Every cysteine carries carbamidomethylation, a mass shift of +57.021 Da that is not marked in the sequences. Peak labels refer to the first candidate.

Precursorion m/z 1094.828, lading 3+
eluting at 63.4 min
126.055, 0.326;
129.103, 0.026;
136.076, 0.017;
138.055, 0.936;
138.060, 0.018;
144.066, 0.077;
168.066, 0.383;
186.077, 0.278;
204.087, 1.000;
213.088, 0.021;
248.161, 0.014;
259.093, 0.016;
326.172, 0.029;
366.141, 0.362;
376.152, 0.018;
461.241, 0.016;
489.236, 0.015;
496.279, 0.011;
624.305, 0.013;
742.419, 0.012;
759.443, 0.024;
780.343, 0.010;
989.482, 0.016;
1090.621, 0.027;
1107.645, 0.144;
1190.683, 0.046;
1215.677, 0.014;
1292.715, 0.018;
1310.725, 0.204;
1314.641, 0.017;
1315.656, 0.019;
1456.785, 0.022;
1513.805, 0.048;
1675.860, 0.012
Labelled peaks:
* 129.103 = y1-18
* 138.055 = HexNAc fragment
* 144.066 = HexNAc fragment
* 168.066 = HexNAc-2H2O
* 186.077 = HexNAc-H2O
* 204.087 = HexNAc
* 248.161 = y2
* 366.141 = HexHexNAc
* 496.279 = y4
* 742.419 = b7-17
* 759.443 = b7
* 1107.645 = Y0
* 1310.725 = Y1
* 1456.785 = Y1+Fuc
* 1513.805 = Y2
* 1675.860 = Y3
Ranking:
- VLTLANFTTK with an N-glycan of about 2175 Da, composition not settled 90%

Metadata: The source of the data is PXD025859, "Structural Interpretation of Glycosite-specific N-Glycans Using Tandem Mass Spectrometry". The protein sample was treated with trypsin for digestion. Instrument: Orbitrap Fusion Lumos; fragmentation: HCD.